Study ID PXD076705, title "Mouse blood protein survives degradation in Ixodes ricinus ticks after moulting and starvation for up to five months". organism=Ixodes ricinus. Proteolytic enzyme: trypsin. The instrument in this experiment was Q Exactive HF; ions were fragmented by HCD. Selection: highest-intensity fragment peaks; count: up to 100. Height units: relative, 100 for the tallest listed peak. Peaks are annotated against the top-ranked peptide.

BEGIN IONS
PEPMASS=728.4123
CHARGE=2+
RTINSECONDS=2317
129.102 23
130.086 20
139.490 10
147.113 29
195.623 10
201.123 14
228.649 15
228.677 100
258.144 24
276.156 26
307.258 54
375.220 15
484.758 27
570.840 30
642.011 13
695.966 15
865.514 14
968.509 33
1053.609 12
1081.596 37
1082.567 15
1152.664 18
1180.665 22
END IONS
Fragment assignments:
- y1 +K, 147.11
- y2 +E, 276.16
- y3 +V, 375.22
- y10²⁺, 570.84
- b2 +SL, 201.12
- b9, 968.51
- b9²⁺, 484.76
- b10 +L, 1081.60
- b11 +V, 1180.67
- y1-H2O, 129.10
- y1-NH3, 130.09
- y2-H2O, 258.14
- a10, 1053.61
- a11, 1152.66
Possible peptides: {"SLDLRPTNALVEK": "high"}
Precursor mass error: +0.5 ppm | Order taken from the database: S1-L2, L4-A9